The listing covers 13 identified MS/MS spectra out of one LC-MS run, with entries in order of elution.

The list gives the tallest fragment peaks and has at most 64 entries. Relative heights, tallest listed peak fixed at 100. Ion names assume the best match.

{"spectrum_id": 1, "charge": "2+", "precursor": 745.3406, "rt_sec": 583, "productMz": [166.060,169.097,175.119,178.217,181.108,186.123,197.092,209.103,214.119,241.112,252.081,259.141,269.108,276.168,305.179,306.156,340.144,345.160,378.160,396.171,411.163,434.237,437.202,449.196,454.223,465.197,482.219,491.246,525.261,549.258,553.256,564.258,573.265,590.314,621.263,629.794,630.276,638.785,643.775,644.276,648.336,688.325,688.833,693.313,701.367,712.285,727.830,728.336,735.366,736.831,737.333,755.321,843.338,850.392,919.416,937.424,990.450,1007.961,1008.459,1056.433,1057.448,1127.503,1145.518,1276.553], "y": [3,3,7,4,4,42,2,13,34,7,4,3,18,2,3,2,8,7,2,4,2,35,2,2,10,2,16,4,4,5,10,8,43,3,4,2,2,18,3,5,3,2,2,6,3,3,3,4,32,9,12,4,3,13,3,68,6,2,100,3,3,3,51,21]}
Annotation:
ion	m/z
y1	175.119
int HA-CO	181.108
a2	186.123
b2-NH3	197.092
int HA	209.103
b2	214.119
int MH-CO	241.112
y2-NH3	259.141
int MH	269.108
y2	276.168
int MHA	340.144
b3	345.160
b7 2+	378.160
int HASD	411.163
y4	434.237
a4	454.223
b4-NH3	465.197
b4	482.219
a5	525.261
y5	549.258
b5	553.256
y11-H2O 2+	564.258
y11 2+	573.265
y12-NH3 2+	630.276
y12 2+	638.785
y6	648.336
y13 2+	688.325
y7	735.366
precursor-NH3 2+	736.831
precursor-NH3 2+ isotope	737.333
b7	755.321
y8	850.392
y9-H2O	919.416
y9	937.424
y10-H2O	990.450
y10	1008.459
b10	1056.433
y11-H2O	1127.503
y11	1145.518
y12	1276.553
First choice: NVMHASDSVDSATR
Confidence: very strong, 99%
Elemental formula: C58H96N20O24S
Matched intensity: 89%

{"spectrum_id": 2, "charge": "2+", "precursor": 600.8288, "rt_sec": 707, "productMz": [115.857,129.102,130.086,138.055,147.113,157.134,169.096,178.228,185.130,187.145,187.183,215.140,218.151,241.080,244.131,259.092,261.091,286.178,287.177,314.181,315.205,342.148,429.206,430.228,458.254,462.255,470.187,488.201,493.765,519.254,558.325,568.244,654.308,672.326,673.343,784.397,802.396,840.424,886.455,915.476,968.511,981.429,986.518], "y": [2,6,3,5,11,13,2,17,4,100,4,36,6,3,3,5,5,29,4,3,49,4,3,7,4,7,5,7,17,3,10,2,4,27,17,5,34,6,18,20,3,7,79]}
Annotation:
ion	m/z
y1-H2O	129.102
y1-NH3	130.086
y1	147.113
int IA-CO	157.134
int PA	169.096
int IA	185.130
a2	187.145
b2	215.140
y2	218.151
int DK	244.131
b3	286.178
y3	315.205
y4	430.228
int EDKD	488.201
y9 2+	493.765
b10-NH3 2+	519.254
y5	558.325
y6	673.343
y7-H2O	784.397
y7	802.396
b8	886.455
y8	915.476
y9-H2O	968.511
y9	986.518
First choice: TIAIEDKDPAK
Confidence: very strong, 99%
Elemental formula: C52H89N13O19
Matched intensity: 80%

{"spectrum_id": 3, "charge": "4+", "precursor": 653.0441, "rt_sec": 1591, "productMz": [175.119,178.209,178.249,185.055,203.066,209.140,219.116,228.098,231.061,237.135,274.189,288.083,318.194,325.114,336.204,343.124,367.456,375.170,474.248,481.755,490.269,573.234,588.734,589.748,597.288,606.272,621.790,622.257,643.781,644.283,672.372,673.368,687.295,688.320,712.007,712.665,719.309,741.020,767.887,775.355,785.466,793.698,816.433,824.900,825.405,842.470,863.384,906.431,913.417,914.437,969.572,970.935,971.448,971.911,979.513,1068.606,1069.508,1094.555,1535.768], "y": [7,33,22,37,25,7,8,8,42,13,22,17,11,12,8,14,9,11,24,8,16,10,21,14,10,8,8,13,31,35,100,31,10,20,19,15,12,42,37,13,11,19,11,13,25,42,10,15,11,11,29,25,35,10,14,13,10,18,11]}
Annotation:
ion	m/z
y1	175.119
a2	203.066
b2	231.061
y2	274.189
b3	288.083
y9-NH3 2+	481.755
y9 2+	490.269
y6	672.372
y19 3+	688.320
y20 3+	712.007
y21 3+	741.020
y14 2+	767.887
y7	785.466
y23 3+	793.698
y15 2+	824.900
y15 2+ isotope	825.405
y8	842.470
y16 2+	906.431
y9	979.513
y10	1094.555
First choice: DDGTSAGGHYNPEDVDHGLPTAEVR
Confidence: very strong, 99%
Elemental formula: C108H161N33O43
Matched intensity: 45%

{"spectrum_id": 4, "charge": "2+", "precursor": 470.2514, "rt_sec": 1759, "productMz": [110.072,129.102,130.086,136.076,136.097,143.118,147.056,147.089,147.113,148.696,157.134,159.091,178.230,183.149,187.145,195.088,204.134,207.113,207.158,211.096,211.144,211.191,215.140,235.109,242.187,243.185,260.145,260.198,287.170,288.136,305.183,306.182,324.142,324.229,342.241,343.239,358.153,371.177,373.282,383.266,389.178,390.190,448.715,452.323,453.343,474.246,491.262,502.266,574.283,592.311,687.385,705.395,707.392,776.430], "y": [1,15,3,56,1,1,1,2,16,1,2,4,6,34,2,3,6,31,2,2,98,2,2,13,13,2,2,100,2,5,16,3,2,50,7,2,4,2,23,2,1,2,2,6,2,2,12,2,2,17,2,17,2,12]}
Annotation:
ion	m/z
y1-H2O	129.102
y1-NH3	130.086
imm Y	136.076
y1	147.113
imm W	159.091
y2	204.134
a2	207.113
b2	235.109
y3-H2O	287.170
y3	305.183
y4	491.262
int ITWT	502.266
y5	592.311
y6-H2O	687.385
y6	705.395
y7	776.430
First choice: YAITWTGK
Confidence: very strong, 99%
Elemental formula: C45H66N10O12
Matched intensity: 36%

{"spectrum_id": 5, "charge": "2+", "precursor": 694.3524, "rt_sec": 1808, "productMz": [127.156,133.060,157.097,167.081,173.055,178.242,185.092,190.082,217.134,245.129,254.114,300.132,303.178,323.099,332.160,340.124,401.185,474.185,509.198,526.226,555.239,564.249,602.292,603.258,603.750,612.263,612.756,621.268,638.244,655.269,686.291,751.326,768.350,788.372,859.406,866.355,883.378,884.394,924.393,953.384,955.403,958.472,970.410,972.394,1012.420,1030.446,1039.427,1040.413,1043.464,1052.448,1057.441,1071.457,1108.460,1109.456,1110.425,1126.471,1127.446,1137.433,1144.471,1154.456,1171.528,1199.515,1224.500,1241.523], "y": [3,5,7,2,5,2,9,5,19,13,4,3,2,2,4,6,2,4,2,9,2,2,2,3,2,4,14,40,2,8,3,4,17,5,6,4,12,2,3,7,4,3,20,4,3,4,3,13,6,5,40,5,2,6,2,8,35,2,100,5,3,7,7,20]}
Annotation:
ion	m/z
y3	303.178
y4-NH3	401.185
y6	602.292
y7	788.372
y8	859.406
y9	958.472
First choice: ASVTAVAWSPDGAR
Confidence: strong, 90%
Elemental formula: C60H94N18O20
Matched intensity: 4%

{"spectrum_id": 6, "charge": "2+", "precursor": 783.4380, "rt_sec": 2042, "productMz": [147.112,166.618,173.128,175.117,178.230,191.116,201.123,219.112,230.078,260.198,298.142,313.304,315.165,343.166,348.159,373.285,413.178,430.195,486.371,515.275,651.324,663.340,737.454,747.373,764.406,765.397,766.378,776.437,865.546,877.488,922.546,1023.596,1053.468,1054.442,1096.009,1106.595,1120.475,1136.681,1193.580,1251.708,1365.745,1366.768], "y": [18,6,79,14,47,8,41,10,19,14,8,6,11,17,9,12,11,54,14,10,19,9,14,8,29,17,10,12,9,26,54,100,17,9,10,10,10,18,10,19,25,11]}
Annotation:
ion	m/z
y1	147.112
a2	173.128
b2	201.123
int ND	230.078
y2	260.198
b3-NH3	298.142
b3	315.165
y3	373.285
b4	430.195
y4	486.371
y6	737.454
y8	922.546
y9	1023.596
y10	1136.681
b11	1193.580
y11	1251.708
y12	1365.745
First choice: SLNDITGQNHLLIK
Confidence: very strong, 99%
Elemental formula: C68H116N20O22
Matched intensity: 60%

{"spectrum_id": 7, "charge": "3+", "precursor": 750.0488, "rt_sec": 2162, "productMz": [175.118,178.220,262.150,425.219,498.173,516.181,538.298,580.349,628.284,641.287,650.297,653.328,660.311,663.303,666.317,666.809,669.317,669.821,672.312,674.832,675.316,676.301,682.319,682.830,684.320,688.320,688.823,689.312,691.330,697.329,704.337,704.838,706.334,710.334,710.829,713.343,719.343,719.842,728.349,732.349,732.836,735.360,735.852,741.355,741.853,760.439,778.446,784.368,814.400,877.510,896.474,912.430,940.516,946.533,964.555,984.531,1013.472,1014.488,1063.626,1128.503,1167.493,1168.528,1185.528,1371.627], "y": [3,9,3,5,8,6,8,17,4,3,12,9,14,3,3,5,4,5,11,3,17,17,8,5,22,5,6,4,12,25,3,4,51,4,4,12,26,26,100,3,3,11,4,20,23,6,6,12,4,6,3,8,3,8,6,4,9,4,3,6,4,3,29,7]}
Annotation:
ion	m/z
y1	175.118
y2	262.150
y3	425.219
y4	538.298
b6	580.349
y5	653.328
y13 2+	735.852
b8-H2O	760.439
b8	778.446
y6	784.368
b9	877.510
y7	912.430
b10-H2O	946.533
b10	964.555
y8	1013.472
b11	1063.626
y9	1128.503
y10-H2O	1167.493
y10	1185.528
y12	1371.627
First choice: KPSAPVPTVSVGDTQMDIYSR
Confidence: very strong, 99%
Elemental formula: C97H158N26O33S
Matched intensity: 23%

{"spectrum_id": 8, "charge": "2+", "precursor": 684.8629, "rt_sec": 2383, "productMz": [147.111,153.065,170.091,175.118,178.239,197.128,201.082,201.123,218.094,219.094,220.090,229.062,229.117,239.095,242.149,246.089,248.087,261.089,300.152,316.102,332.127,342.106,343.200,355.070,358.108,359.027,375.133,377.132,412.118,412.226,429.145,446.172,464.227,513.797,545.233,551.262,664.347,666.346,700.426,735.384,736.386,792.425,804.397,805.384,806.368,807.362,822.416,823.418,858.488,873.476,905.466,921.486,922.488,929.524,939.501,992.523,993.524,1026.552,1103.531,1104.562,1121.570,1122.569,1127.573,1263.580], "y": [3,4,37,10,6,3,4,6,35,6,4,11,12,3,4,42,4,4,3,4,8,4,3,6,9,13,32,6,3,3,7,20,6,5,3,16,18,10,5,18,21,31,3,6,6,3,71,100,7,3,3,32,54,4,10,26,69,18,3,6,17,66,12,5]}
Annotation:
ion	m/z
y1	147.111
b3	242.149
b4	343.200
b5-H2O	412.226
y8	792.425
y9-H2O	921.486
y9	939.501
y11	1127.573
First choice: AAVTSFPASFGSVK
Confidence: strong, 90%
Elemental formula: C63H97N15O19
Matched intensity: 10%

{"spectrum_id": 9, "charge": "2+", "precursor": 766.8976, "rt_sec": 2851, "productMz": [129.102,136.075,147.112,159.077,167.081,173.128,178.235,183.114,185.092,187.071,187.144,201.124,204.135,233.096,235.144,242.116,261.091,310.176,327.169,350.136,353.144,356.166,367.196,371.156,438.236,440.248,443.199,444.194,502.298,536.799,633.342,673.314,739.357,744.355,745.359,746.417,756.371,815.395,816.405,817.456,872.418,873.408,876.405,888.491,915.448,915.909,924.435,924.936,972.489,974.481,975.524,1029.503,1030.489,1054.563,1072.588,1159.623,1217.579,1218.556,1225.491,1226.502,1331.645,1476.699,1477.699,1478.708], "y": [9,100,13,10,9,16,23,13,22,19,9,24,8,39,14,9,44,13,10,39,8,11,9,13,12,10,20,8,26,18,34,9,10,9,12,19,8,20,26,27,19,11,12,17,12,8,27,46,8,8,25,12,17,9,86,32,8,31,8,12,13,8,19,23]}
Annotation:
ion	m/z
y1-H2O	129.102
y1	147.112
y2	204.135
a2	233.096
b2	261.091
int PSAA	327.169
b3-H2O	356.166
int PSAAI	440.248
b4-H2O	443.199
y6	502.298
y12 2+	536.799
y7	633.342
y8	746.417
y9	817.456
y10	888.491
y11	975.524
y12-H2O	1054.563
y12	1072.588
y13	1159.623
First choice: EMLSPSAAIMGAGLGK
Confidence: very strong, 99%
Elemental formula: C65H113N17O21S2
Matched intensity: 37%

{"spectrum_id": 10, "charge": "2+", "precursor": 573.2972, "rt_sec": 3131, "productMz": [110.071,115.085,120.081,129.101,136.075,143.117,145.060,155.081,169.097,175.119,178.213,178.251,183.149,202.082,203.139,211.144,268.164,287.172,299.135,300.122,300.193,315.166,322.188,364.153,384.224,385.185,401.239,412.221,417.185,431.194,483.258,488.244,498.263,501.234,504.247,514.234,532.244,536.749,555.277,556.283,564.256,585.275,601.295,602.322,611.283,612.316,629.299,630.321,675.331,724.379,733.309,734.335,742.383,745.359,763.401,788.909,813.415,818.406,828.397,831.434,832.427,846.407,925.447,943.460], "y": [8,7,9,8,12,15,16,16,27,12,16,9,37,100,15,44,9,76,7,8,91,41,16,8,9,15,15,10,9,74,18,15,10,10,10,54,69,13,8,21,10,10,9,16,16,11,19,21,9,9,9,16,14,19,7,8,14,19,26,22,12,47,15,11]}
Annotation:
ion	m/z
imm F	120.081
b2	145.060
b3	202.082
y2	203.139
int GLP	268.164
a4	287.172
y3	300.193
b4	315.166
int FDT	364.153
a5	384.224
y4	401.239
b5	412.221
int PAFD	431.194
b6	483.258
y5-H2O	498.263
int PAFDT	532.244
b7-H2O	612.316
int PAFDTP	629.299
b7	630.321
b8	745.359
y8-H2O	813.415
a9	818.406
b9-H2O	828.397
y8	831.434
b9	846.407
b10-H2O	925.447
b10	943.460
First choice: SGGLPAFDTPLA
Confidence: very strong, 99%
Elemental formula: C52H80N12O17
Matched intensity: 59%

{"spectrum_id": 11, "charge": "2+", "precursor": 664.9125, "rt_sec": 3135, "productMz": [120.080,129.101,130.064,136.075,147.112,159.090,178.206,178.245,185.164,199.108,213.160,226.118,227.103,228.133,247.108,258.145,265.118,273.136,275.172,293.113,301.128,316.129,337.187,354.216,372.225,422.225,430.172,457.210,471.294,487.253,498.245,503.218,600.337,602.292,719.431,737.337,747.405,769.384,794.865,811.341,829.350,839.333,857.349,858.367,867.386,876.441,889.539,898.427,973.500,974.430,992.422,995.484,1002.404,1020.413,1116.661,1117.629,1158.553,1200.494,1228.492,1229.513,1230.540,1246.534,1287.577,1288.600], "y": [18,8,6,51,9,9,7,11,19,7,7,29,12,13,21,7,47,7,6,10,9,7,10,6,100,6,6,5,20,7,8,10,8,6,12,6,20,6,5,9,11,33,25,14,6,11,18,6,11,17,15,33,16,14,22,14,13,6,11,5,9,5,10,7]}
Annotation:
ion	m/z
y1-H2O	129.101
y1	147.112
a2	185.164
b2	213.160
y4	422.225
y7	719.431
y9	889.539
y12	1116.661
First choice: VLGGLGIALISTSK
Confidence: strong, 90%
Elemental formula: C60H109N15O18
Matched intensity: 11%

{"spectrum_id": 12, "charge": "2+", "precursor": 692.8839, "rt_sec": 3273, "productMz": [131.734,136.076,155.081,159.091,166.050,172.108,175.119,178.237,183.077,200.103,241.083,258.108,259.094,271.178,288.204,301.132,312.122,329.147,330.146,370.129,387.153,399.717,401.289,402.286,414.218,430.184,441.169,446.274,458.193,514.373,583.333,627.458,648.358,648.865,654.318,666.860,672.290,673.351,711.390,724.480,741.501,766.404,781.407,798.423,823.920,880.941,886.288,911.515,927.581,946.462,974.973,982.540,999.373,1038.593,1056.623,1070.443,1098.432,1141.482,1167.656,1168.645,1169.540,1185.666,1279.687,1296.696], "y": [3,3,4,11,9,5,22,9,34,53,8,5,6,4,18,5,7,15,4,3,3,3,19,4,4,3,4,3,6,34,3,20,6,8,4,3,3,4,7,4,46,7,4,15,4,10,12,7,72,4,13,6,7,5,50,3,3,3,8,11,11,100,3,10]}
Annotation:
ion	m/z
imm W	159.091
a2	172.108
y1	175.119
b2-NH3	183.077
b2	200.103
int EE-H2O	241.083
int QE	258.108
int EE	259.094
y2-NH3	271.178
y2	288.204
int WN	301.132
b3-NH3	312.122
b3	329.147
int QEE	387.153
y3	401.289
int WNI	414.218
b4	458.193
y4	514.373
y5	627.458
y10-H2O 2+	648.358
y10-H2O 2+ isotope	648.865
y6-NH3	724.480
y6	741.501
y7	927.581
y8	1056.623
y9-H2O	1167.656
y9-NH3	1168.645
y9	1185.666
y10-NH3	1296.696
First choice: AQEEWNILILR
Confidence: very strong, 99%
Elemental formula: C63H101N17O18
Matched intensity: 76%

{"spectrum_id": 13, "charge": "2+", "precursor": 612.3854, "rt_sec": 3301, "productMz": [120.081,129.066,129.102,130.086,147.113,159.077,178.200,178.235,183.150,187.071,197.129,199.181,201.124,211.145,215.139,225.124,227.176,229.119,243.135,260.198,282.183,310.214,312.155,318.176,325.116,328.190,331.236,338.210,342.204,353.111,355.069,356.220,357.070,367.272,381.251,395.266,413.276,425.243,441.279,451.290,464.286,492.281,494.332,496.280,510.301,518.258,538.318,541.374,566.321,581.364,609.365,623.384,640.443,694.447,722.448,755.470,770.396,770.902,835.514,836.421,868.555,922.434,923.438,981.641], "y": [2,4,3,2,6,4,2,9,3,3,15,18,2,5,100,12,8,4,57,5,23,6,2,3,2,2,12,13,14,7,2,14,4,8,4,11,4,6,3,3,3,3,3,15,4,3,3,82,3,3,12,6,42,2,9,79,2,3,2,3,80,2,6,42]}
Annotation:
ion	m/z
y1-H2O	129.102
y1-NH3	130.086
y1	147.113
int PL-CO	183.150
int VP	197.129
int II-CO	199.181
int LD-CO	201.124
int PL	211.145
a2	215.139
b2-H2O	225.124
int II	227.176
int LD	229.119
b2	243.135
y2	260.198
int PLA	282.183
int VPL	310.214
int DVP	312.155
int LDV	328.190
y3	331.236
b3-H2O	338.210
int ILD	342.204
b3	356.220
int VPLA	381.251
int PLAI	395.266
int LDVP	425.243
b4-H2O	451.290
y5	541.374
b5-H2O	566.321
y6	640.443
y7	755.470
y8	868.555
y9	981.641
First choice: EIILDVPLAIK
Confidence: very strong, 99%
Elemental formula: C58H102N12O16
Matched intensity: 83%

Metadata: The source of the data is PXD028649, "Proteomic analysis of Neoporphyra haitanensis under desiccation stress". The analysed material came from Pyropia haitanensis. The study asks how the intertidal red alga Neoporphyra haitanensis responds at the protein level to desiccation and rehydration cycling. Thalli were air-dried to set relative water contents and then rehydrated. These runs compare fully hydrated thalli with thalli dried to 5% relative water content, using label-free proteomics. Freeze-dried thalli lysed in SDT buffer, acetone-precipitated, trypsin-digested, desalted; peptides fractionated and analysed by nano-LC (Easy-nLC 1200, PepMap C18) MS/MS on an Orbitrap Fusion Lumos; label-free quantification. The sample: material: thalli; treatment: desiccation to 5% relative water content. The proteins were cleaved with trypsin. MS instrument: Orbitrap Fusion Lumos | fragmentation: HCD.